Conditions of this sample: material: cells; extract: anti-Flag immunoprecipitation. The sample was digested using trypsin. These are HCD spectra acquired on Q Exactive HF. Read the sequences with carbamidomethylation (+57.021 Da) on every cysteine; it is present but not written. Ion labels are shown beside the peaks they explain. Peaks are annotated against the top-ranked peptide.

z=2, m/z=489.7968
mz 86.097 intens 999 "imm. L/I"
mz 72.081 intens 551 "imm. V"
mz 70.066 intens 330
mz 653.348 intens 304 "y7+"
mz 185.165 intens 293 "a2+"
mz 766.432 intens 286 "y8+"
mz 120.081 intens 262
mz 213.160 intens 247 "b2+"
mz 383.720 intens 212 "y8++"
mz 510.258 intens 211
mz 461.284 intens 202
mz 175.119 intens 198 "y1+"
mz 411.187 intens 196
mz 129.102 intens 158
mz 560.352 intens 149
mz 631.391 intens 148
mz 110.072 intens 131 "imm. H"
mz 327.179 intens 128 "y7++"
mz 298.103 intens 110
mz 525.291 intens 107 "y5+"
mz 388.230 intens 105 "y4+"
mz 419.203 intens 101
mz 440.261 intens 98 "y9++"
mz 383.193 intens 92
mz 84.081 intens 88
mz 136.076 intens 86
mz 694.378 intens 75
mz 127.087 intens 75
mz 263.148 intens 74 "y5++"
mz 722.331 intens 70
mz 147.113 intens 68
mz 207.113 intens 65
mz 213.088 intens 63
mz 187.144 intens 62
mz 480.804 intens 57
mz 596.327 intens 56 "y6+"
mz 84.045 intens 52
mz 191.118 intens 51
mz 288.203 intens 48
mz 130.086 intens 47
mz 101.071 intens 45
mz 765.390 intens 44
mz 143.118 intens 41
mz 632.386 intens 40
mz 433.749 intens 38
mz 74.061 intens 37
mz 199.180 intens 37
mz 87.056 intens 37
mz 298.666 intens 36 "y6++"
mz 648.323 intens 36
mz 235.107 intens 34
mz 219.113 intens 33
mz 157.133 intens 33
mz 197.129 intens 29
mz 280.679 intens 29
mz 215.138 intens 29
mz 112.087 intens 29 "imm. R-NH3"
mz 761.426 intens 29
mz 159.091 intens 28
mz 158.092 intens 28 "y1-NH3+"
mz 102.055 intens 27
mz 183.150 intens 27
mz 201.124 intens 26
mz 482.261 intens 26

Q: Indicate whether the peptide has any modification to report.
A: No, none to report.

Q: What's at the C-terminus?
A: Arginine (R)

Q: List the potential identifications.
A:
1. VLLGAHGVGR (confidence 99%)

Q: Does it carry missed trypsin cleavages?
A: Zero missed sites.

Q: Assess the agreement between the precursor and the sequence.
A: Taking 489.7958 as the calculated m/z, the error equals +2.0 ppm.

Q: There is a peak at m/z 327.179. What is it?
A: The peak at m/z 327.179 is y7++: the last 7 residues (GAHGVGR), charge 2+.

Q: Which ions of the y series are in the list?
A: y1, y4, y5, y6, y7, y8 and y9.